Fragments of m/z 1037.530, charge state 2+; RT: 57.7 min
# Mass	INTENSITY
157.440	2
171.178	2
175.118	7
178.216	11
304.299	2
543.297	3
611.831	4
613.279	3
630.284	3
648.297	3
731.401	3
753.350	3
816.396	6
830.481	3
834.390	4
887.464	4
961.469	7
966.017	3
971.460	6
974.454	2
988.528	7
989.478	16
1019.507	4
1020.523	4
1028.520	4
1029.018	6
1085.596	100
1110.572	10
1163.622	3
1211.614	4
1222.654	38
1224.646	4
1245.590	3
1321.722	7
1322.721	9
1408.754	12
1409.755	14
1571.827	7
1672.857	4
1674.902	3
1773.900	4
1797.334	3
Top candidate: GSGVTTYSVHPGTVQSELVR (confidence 0.99)
Modifications: none
Backbone bonds with an ion: 11 of 19
From protein: Retinol dehydrogenase 11 (RDH11, Q8TC12)
Location: 222-241
Organism: Homo sapiens
Order not shown by the fragments: G1-V4, G12-T13, Q15-V19
Explained peaks: 175.118 y1, 731.401 y6, 830.481 y7, 988.528 y9, 1085.596 y10, 543.297 y10++, 1222.654 y11, 611.831 y11++, 1321.722 y12, 1408.754 y13, 1571.827 y14, 1672.857 y15, 1773.900 y16, 887.464 y16++, 753.350 b8, 989.478 b10, 648.297 b7-H2O, 834.390 b9-H2O, 971.460 b10-H2O, 961.469 a10, 1028.520 prec-H2O++, 1029.018 prec-NH3++, 1322.721 y12 isotope, 1409.755 y13 isotope

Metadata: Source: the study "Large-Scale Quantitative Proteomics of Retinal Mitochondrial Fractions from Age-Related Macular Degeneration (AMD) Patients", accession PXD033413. The specimen is from Homo sapiens. Sample details: material: retinal pigment epithelium, organelle-enriched fraction; clinical group: no AMD (Minnesota Grading System stage 1). The sample was digested using trypsin. The measurements were made on Orbitrap Fusion Lumos.